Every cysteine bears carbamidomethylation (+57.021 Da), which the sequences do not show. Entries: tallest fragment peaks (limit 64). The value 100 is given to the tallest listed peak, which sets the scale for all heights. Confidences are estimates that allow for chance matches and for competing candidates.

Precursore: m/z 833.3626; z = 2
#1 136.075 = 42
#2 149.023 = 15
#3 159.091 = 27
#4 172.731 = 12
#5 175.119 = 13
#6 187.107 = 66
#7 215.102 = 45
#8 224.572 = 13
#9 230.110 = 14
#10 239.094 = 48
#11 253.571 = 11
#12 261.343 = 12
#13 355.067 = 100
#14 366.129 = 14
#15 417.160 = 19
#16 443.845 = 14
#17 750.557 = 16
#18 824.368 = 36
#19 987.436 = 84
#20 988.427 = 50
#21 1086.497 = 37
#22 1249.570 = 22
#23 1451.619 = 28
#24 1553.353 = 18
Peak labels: immonium Y (136.075), immonium W (159.091), y1 (175.119), a2 (187.107), b2 (215.102), int SDY (366.129), b4 (417.160), y6 (824.368), y7 (987.436), y8 (1086.497), y9 (1249.570), y11 (1451.619)
Possible sequences: {"DVSDYVYNWYGER": 0.99}
PTMs: none
Chemical formula: C76H100N18O25
Monoisotopic mass: 1664.7107 Da
Error: -0.0 ppm
Intensity explained: 57%
Backbone bonds with an ion: 6 of 12
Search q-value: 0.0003
From protein: TonB-dependent receptor, plug (Fjoh_3179, A5FF33)
Neutral mass: 1664.711 Da
Order taken from the database: D1-V2, S3-D4, N8-E12

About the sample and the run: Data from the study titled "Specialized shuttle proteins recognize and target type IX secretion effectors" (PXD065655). Species: Flavobacterium johnsoniae. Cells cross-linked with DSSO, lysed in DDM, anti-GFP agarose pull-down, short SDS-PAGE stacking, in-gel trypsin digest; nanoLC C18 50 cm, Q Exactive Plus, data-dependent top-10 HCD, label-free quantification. Recorded for this sample: strain: CJ1827 (streptomycin-resistant derivative of ATCC 17061); material: cell lysate; medium: Casitone Yeast Extract (CYE); extract: anti-GFP co-immunoprecipitation after DSSO cross-linking. enzyme=trypsin. The instrument was Q Exactive Plus. Processing: isotope clusters collapsed and converted to charge 1; other peaks left as measured.